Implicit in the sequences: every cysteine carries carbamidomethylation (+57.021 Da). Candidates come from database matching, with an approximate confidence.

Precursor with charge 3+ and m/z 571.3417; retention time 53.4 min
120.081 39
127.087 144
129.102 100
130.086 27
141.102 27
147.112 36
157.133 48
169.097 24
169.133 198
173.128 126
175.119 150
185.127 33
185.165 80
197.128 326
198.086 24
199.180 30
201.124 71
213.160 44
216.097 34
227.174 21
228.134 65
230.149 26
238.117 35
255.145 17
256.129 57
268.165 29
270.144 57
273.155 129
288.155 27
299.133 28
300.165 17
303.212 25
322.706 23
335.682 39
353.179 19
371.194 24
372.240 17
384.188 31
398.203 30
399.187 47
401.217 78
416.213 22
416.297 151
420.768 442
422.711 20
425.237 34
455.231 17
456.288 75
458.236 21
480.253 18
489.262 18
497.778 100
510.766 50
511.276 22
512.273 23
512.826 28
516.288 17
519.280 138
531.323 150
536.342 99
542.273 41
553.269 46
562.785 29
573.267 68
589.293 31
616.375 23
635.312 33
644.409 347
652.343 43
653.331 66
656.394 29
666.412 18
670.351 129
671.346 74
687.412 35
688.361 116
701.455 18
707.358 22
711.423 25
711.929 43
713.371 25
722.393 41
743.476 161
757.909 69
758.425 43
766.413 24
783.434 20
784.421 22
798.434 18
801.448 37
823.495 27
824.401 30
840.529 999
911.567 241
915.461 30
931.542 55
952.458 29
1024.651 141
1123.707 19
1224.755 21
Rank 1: [Carbamyl]-TKQSTVLAPVIDLKR
Assignment confidence: possible, 50%
Alternative assignments: TK[Carbamyl]QSTVLAPVIDLKR - possible, 40%
Protein match: Splicing factor 45 (RBM17, Q96I25)
Protein positions: 45-59
Protein's organism: Homo sapiens
Observed mass: 1711.003 Da
Annotation, assuming the first: y(1) = 175.119 | y(2) = 303.212 | y(3) = 416.297 | y(4) = 531.323 | y(5) = 644.409 | y(5)²⁺ = 322.706 | y(6) = 743.476 | y(6)²⁺ = 372.240 | y(7) = 840.529 | y(7)²⁺ = 420.768 | y(8) = 911.567 | y(8)²⁺ = 456.288 | y(9) = 1024.651 | y(9)²⁺ = 512.826 | y(10) = 1123.707 | y(11) = 1224.755 | y(12)²⁺ = 656.394 | b(2) = 273.155 | b(3) = 401.217 | b(5) = 589.293 | b(6) = 688.361 | b(7) = 801.448 | y(7)-NH3 = 823.495 | y(13)-H2O²⁺ = 711.423 | b(2)-H2O = 255.145 | b(2)-NH3 = 256.129 | b(3)-NH3 = 384.188 | b(6)-H2O = 670.351 | b(6)-H2O²⁺ = 335.682 | b(7)-H2O = 783.434 | b(7)-NH3 = 784.421 | int AP-CO = 141.102 | int LA-CO = 157.133 | int AP = 169.097 | int PV-CO = 169.133 | int TV-CO = 173.128 | int LA = 185.127 | int VL-CO = 185.165 | int PV = 197.128 | int QS-H2O = 198.086 | int TV = 201.124 | int VL = 213.160 | int QS = 216.097 | int APV = 268.165 | int STV-H2O = 270.144 | int STV = 288.155 | int QSTV = 416.213 | int PVID = 425.237 | y(13)-H2O²⁺ isotope = 711.929

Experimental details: The sample analysed here came from Homo sapiens. Digestion protease: trypsin. Precursors were fragmented using HCD; instrument: Q Exactive HF.